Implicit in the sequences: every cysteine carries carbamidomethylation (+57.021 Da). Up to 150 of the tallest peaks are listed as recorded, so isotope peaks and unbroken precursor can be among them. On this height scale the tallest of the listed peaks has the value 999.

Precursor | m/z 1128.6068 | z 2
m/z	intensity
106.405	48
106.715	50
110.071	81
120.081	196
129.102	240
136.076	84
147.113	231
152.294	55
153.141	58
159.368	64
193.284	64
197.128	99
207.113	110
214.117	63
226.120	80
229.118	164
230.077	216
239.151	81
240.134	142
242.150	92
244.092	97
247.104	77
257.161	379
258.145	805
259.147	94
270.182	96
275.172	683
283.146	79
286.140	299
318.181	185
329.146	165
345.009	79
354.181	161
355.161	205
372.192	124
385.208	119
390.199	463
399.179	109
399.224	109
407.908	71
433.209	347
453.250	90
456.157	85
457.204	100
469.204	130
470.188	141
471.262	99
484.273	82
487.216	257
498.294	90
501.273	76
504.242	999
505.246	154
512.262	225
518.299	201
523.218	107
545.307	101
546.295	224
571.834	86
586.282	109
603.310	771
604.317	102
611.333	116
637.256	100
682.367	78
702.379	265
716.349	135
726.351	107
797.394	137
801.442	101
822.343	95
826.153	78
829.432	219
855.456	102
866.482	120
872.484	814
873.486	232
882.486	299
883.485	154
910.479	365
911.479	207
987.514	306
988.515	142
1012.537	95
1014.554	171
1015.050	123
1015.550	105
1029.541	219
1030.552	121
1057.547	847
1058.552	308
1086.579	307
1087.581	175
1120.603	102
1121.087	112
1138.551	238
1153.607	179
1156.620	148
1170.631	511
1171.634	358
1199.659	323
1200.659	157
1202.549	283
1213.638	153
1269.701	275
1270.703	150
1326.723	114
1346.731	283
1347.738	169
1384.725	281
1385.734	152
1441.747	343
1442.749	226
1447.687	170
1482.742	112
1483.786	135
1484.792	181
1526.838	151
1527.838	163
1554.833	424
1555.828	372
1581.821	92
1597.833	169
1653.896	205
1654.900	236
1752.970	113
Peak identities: y1 +K = 147.113; y2 +Q = 275.172; y3 +D = 390.199; y4 +N = 504.242; y5 +V = 603.310; y6 +V = 702.379; y8 +GL = 872.484; y9 +D = 987.514; y10 +V = 1086.579; y11 +I = 1199.659; y12 +F = 1346.731; y13 +H = 1483.786; y14 +N = 1597.833; y18(2+) = 1014.554; b2 +ID = 229.118; b4 +LG = 399.224; b5 +F = 546.295; b8 +LNH = 910.479; b9 +F = 1057.547; b10 +I = 1170.631; b11 +V = 1269.701; b12 +D = 1384.725; b13 +G = 1441.747; b14 +L = 1554.833; b15 +V = 1653.896; b16 +V = 1752.970; y1-H2O = 129.102; y2-H2O = 257.161; y2-NH3 = 258.145; y3-H2O = 372.192; y4-NH3 = 487.216; y5-NH3 = 586.282; y8-NH3 = 855.456; b10-NH3 = 1153.607; a5 = 518.299; a8 = 882.486; a14 = 1526.838; VN internal = 214.117; ND internal = 230.077; DQ internal = 244.092; GLV internal = 270.182; DLG internal = 286.140; LGF internal = 318.181; VND internal = 329.146; IVDG internal = 385.208; NHF internal = 399.179; DLGF internal = 433.209; VNDQ internal = 457.204; FLNH internal = 512.262; immonium H = 110.071; immonium F = 120.081; y2-NH3 M+1 = 259.147; y4 M+1 = 505.246; y5 M+1 = 604.317; y8 M+1 = 873.486; a8 M+1 = 883.485; b8 M+1 = 911.479; y9 M+1 = 988.515; y18(2+) M+1 = 1015.050; y18(2+) M+2 = 1015.550; b9 M+1 = 1058.552; y10 M+1 = 1087.581; b10 M+1 = 1171.634; y11 M+1 = 1200.659; b11 M+1 = 1270.703; y12 M+1 = 1347.738; b12 M+1 = 1385.734; b13 M+1 = 1442.749; y13 M+1 = 1484.792; a14 M+1 = 1527.838; b14 M+1 = 1555.828; b15 M+1 = 1654.900
Best candidate: IDLGFLNHFIVDGLVVNDQK (prob. 0.99)
Mods: none | Elemental formula: C104H162N26O30 | Theoretical neutral mass: 2255.1950 Da | Precursor mass error: +1.8 ppm | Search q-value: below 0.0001

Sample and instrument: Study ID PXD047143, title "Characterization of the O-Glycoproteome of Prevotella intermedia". Sample organism: Prevotella intermedia ATCC 25611 = DSM 20706. The sample: strain: ATCC 25611. Peptides were produced with trypsin as the protease. MS instrument: Orbitrap Fusion Lumos.